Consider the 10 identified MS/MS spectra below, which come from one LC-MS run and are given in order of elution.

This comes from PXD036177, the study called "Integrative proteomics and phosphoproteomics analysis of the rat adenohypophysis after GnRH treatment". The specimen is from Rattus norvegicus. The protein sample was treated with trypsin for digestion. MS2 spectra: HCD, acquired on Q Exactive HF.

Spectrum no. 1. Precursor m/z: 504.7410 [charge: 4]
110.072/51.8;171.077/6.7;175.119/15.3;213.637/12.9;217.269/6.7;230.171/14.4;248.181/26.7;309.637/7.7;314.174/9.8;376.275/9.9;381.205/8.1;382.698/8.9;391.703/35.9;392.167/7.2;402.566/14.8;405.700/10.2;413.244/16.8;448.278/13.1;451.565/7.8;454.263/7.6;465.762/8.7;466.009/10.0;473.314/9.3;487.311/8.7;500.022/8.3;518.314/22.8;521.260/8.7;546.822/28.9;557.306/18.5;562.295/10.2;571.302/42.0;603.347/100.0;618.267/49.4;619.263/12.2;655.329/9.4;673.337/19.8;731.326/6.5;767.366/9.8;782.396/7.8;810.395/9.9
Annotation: 110.072 imm. H; 175.119 y1; 230.171 cleaved tag; 309.637 y5²⁺; 381.205 b8³⁺; 392.167 y3; 454.263 b2; 562.295 b8-H2O²⁺; 571.302 b8²⁺; 618.267 y5; 731.326 y12²⁺
Best hit: (tmt)-SHTGERPFPC(cam)PEC(cam)GR
Confidence: good
Formula: C81[13C]4H131N26[15N]O26S2
Calculated mass: 2014.9305 Da
Share of listed intensity explained: 32%
Bonds covered: 6 of 14
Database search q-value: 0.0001

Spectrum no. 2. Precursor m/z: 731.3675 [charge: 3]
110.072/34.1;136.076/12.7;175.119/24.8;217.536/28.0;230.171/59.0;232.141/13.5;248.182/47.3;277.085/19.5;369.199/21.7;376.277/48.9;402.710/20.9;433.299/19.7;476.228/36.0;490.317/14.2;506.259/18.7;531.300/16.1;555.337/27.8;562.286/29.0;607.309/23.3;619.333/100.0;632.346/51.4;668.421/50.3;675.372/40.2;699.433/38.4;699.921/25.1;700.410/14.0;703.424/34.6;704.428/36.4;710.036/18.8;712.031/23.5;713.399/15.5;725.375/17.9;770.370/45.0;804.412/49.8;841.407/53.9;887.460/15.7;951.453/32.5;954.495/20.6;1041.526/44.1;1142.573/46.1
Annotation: 110.072 imm. H; 136.076 imm. Y; 175.119 y1; 230.171 cleaved tag; 232.141 y2; 277.085 int(EM(ox)); 369.199 y3; 506.259 y4; 562.286 b3; 607.309 y5; 675.372 b4; 710.036 parent-CH4SO³⁺; 770.370 y6; 804.412 b5; 841.407 y7; 951.453 b6; 954.495 y8; 1041.526 y9; 1142.573 y10
Best hit: (tmt)-ATC(cam)IEM(ox)VTSLAYTHHGR
Confidence: firm
Formula: C90[13C]4H151N26[15N]O29S2
Calculated mass: 2191.0717 Da
Share of listed intensity explained: 47%
Bonds covered: 14 of 16
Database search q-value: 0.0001

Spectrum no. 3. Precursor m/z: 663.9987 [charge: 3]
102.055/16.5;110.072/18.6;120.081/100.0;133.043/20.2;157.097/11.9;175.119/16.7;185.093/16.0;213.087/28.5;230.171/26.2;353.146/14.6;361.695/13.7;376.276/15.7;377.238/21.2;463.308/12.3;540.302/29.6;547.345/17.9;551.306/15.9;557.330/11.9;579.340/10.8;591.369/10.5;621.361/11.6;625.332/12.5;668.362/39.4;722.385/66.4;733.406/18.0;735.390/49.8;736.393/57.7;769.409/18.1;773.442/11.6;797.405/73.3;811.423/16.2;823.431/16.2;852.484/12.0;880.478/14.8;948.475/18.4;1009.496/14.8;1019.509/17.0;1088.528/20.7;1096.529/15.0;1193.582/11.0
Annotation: 102.055 imm. E; 120.081 imm. F; 157.097 int(PS-CO); 175.119 y1; 185.093 int(PS); 230.171 cleaved tag; 361.695 y6²⁺; 377.238 b1; 540.302 b2; 625.332 y5; 668.362 b3; 722.385 y6; 769.409 a4; 797.405 b4; 823.431 y7; 1009.496 y9; 1096.529 y10; 1193.582 y11
Best hit: (tmt)-FYQEPSGETPSSLYR
Confidence: firm
Formula: C87[13C]4H133N20[15N]O29
Calculated mass: 1988.9683 Da
Share of listed intensity explained: 55%
Bonds covered: 10 of 14
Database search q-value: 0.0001

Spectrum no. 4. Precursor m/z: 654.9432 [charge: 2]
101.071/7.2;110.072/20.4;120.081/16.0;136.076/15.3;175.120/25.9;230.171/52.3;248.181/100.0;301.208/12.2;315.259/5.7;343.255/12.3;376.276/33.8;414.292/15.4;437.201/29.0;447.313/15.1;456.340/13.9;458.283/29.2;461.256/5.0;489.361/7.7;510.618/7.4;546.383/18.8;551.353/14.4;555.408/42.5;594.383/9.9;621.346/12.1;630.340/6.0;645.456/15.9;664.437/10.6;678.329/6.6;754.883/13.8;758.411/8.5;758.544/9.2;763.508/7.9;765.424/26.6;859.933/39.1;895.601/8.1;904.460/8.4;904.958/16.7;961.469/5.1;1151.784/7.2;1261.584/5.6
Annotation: 110.072 imm. H; 230.171 cleaved tag; 301.208 b1; 376.276 y1; 414.292 b2; 489.361 y2; 546.383 y3; 551.353 b3; 645.456 y4; 664.437 b4; 758.544 y5; 763.508 b5; 895.601 y6
Best hit: (tmt)-ALHLVGLK(tmt)
Confidence: firm
Formula: C56[13C]8H111N13[15N]2O13
Calculated mass: 1307.8695 Da
Share of listed intensity explained: 32%
Bonds covered: 7 of 7
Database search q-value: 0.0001

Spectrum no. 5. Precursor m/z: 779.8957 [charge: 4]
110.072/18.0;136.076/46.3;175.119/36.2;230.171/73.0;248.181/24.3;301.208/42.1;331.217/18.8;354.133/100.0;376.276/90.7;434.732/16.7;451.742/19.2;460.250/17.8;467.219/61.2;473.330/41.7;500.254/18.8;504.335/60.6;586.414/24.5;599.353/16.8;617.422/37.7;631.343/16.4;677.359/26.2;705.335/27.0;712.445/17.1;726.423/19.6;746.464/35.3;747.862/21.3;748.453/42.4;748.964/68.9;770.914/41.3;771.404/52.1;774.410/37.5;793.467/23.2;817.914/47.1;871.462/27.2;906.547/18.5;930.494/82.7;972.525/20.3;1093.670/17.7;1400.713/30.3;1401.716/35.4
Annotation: 110.072 imm. H; 136.076 imm. Y; 230.171 cleaved tag; 301.208 b1; 376.276 y1; 504.335 y2; 617.422 y3; 631.343 b5; 705.335 int(PHNQLD); 726.423 b6-H2O; 746.464 y4; 817.914 b14²⁺; 930.494 b8
Best hit: (tmt)-AGMAAIADPHNQLDPNSM(ox)YQELQK(tmt)
Confidence: good
Formula: C128[13C]8H216N34[15N]2O43S2
Calculated mass: 3115.5473 Da
Share of listed intensity explained: 41%
Bonds covered: 8 of 23
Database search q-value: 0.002

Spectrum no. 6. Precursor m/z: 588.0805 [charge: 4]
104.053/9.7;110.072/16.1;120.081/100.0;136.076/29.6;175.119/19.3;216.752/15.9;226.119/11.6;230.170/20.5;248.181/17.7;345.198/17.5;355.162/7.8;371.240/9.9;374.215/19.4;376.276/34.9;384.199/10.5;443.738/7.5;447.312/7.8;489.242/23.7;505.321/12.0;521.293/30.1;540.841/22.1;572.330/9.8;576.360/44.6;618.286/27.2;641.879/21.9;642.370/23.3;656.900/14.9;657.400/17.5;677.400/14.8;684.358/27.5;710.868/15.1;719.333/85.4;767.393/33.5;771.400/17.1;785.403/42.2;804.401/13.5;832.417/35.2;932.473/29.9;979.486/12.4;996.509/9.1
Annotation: 104.053 imm. M; 175.119 y1; 230.170 cleaved tag; 355.162 int(PQE); 371.240 y3; 505.321 b8²⁺; 540.841 b9²⁺; 576.360 b10²⁺; 641.879 b11²⁺; 677.400 b12²⁺; 771.400 y7; 979.486 y9-NH3; 996.509 y9
Best hit: (tmt)-VRPGSVLAAAMAPQEAAEPVR
Confidence: good
Formula: C99[13C]4H174N29[15N]O30S
Calculated mass: 2348.2837 Da
Share of listed intensity explained: 24%
Bonds covered: 8 of 20
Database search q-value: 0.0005

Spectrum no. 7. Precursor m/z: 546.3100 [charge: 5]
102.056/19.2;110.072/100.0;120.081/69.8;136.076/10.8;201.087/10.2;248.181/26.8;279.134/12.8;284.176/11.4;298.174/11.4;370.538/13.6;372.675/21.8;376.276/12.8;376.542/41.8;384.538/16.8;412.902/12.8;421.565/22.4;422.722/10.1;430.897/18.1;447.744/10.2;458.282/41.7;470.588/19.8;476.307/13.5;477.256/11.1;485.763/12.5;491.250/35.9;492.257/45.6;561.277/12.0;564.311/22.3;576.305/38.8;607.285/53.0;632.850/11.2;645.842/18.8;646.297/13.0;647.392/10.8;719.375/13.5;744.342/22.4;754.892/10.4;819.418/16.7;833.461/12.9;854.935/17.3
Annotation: 102.056 imm. E; 110.072 imm. H; 376.276 y1; 384.538 b8³⁺; 422.722 b5²⁺; 485.763 y7²⁺; 491.250 b6²⁺; 576.305 b8²⁺; 632.850 b9²⁺; 647.392 y4; 833.461 y6
Best hit: (tmt)-RAEEEHLGILGPLIHADVGDK(tmt)
Confidence: good
Formula: C115[13C]8H201N31[15N]2O36
Calculated mass: 2726.5121 Da
Share of listed intensity explained: 31%
Bonds covered: 8 of 20
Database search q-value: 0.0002

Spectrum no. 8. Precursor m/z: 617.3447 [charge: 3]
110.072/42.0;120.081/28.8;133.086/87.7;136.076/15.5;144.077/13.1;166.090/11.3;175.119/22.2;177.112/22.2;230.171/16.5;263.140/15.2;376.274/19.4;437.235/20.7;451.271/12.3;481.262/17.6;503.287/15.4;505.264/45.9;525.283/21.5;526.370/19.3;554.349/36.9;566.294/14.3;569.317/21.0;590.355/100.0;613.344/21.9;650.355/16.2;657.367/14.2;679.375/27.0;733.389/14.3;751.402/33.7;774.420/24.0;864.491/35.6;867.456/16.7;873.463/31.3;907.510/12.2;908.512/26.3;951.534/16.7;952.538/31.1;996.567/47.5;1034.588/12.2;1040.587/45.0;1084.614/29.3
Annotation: 110.072 imm. H; 120.081 imm. F; 136.076 imm. Y; 175.119 y1; 230.171 cleaved tag; 437.235 y7²⁺; 451.271 y3; 503.287 b2; 505.264 int(LDYI); 566.294 y4; 650.355 b3; 679.375 y5; 733.389 b4-H2O; 751.402 b4; 864.491 b5; 873.463 y7; 1034.588 b7
Best hit: (tmt)-C(cam)LFTLLGHLDYIR
Confidence: firm
Formula: C83[13C]4H137N20[15N]O21S
Calculated mass: 1849.0123 Da
Share of listed intensity explained: 38%
Bonds covered: 10 of 12
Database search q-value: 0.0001

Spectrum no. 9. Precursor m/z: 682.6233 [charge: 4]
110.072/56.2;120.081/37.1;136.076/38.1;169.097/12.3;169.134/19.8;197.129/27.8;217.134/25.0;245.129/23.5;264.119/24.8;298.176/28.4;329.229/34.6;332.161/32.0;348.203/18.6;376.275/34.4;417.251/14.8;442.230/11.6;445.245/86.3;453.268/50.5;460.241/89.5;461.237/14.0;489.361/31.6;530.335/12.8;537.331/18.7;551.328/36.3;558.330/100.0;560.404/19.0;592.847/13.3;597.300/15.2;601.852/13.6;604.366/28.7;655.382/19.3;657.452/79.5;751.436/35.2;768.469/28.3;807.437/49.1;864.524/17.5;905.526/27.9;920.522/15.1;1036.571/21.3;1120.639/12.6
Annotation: 120.081 imm. F; 136.076 imm. Y; 329.229 y4²⁺; 332.161 int(YPA); 376.275 y1; 445.245 int(LYPA); 489.361 y2; 560.404 y3; 604.366 b3; 657.452 y4; 751.436 b4; 864.524 b5; 1036.571 b7
Best hit: (tmt)-VQFFIGDLC(cam)NQQDLYPALK(tmt)
Confidence: good
Formula: C120[13C]8H197N27[15N]2O34S
Calculated mass: 2726.4508 Da
Share of listed intensity explained: 39%
Bonds covered: 8 of 18
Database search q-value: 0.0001

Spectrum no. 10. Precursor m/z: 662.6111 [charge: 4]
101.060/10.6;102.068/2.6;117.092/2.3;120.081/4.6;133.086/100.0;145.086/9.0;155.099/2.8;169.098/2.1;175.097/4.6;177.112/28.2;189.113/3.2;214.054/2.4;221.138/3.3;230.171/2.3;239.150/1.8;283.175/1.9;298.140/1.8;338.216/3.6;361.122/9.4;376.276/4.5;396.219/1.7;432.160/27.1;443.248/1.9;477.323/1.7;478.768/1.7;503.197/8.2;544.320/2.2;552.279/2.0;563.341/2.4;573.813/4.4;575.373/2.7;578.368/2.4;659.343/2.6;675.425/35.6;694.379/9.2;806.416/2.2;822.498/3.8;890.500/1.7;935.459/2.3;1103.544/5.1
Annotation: 120.081 imm. F; 230.171 cleaved tag; 544.320 y4; 552.279 y9²⁺; 563.341 b3; 659.343 y5; 694.379 b4; 806.416 y6; 890.500 b6; 935.459 y7; 1103.544 y9
Best hit: (tmt)-YLGMPVANAVISVPAEFDLQQR
Confidence: good
Formula: C117[13C]4H192N29[15N]O34S
Calculated mass: 2646.4042 Da
Share of listed intensity explained: 11%
Bonds covered: 8 of 21
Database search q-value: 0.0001